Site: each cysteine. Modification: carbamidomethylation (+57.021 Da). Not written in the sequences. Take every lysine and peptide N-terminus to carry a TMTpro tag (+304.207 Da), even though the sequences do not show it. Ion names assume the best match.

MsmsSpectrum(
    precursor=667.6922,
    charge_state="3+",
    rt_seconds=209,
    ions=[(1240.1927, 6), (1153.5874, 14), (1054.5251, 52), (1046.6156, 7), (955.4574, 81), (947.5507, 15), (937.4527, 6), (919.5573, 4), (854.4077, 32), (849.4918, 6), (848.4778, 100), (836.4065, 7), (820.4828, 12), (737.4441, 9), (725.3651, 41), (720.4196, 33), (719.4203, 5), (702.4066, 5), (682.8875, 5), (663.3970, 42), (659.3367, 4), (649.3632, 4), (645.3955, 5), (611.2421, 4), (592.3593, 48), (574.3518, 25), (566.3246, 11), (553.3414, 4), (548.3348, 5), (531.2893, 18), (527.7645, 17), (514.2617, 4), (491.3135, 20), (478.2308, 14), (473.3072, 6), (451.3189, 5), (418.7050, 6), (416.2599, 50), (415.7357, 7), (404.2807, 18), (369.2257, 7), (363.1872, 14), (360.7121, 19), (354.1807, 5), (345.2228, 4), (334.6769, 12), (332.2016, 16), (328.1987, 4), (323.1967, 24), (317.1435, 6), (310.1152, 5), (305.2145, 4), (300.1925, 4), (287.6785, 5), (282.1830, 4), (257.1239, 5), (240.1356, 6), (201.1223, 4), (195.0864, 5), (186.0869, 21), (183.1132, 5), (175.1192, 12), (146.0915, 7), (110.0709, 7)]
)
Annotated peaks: 175.1192 [y1], 345.2228 [y3], 416.2599 [y4], 531.2893 [y5], 334.6769 [y6^2+], 725.3651 [y7], 363.1872 [y7^2+], 854.4077 [y8], 955.4574 [y9], 478.2308 [y9^2+], 1054.5251 [y10], 527.7645 [y10^2+], 1153.5874 [y11], 404.2807 [b1], 491.3135 [b2], 592.3593 [b3], 663.3970 [b4], 720.4196 [b5], 848.4778 [b6], 947.5507 [b7], 1046.6156 [b8], 328.1987 [y3-NH3], 514.2617 [y5-NH3], 354.1807 [y7-H2O^2+], 836.4065 [y8-H2O], 418.7050 [y8-H2O^2+], 937.4527 [y9-H2O], 473.3072 [b2-H2O], 574.3518 [b3-H2O], 645.3955 [b4-H2O], 702.4066 [b5-H2O], 820.4828 [a6], 183.1132 [internal-VT-H2O], 186.0869 [internal-GQ], 195.0864 [internal-GH], 201.1223 [internal-VT], 257.1239 [internal-AGQ], 282.1830 [internal-VVT-H2O], 300.1925 [internal-VVT], 310.1152 [internal-GHD], 317.1435 [internal-STAG], 110.0709 [imm H], 305.2145 [intact tag]
First choice: VSTAGQVVTEGHDAGLR
Estimated confidence: 0.99
Monoisotopic mass: 2000.0612 Da | Error: -3.2 ppm | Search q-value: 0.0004 | Protein: Periaxin (PRX, Q9BXM0) | Position in protein: 1128-1144 | Stretches of unproven order: G15-L16

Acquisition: The sample comes from Homo sapiens. Conditions of this sample: run type: fraction series; material: spinal cord tissue; extract: high-pH reversed-phase peptide fraction; fraction: 58. Digestion protease: trypsin. Spectra from Orbitrap Astral, fragmentation method HCD.